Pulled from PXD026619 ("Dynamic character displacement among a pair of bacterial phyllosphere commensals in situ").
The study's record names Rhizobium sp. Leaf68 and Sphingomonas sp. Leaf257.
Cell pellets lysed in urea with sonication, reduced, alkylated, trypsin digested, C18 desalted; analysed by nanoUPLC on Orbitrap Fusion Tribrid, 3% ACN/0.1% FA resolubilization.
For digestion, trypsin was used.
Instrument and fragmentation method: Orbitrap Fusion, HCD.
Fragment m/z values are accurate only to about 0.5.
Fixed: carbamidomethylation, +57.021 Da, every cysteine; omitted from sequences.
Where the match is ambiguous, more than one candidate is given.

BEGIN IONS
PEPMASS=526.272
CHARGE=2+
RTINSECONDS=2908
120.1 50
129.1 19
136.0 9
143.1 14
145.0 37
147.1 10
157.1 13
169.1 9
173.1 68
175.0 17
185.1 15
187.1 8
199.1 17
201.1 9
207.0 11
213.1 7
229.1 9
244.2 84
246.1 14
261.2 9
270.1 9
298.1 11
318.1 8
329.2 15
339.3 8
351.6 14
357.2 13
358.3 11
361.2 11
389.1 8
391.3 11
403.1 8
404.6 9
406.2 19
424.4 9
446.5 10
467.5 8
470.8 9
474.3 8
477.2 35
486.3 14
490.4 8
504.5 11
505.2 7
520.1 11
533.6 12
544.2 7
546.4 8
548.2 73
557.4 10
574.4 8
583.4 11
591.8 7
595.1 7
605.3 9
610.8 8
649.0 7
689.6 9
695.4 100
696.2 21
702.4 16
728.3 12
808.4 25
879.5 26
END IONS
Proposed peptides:
- TAALFAAACR [99%]
PTMs: only the fixed ones
Theoretical neutral mass: 1050.5280 Da
Intensity explained: 59%
Bond coverage: 7 of 9
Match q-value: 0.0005
Order not fixed by the main ion series: T1-A2, A8-C9
Explained peaks:
* 175.0 = y1
* 406.2 = y3
* 477.2 = y4
* 548.2 = y5
* 695.4 = y6
* 808.4 = y7
* 879.5 = y8
* 173.1 = b2
* 244.2 = b3
* 357.2 = b4
* 157.1 = y1-H2O
* 318.1 = y2-NH3
* 389.1 = y3-NH3
* 339.3 = b4-H2O
* 486.3 = b5-H2O
* 557.4 = b6-H2O
* 145.0 = a2
* 329.2 = a4
* 120.1 = imm(F)
* 696.2 = y6 isotope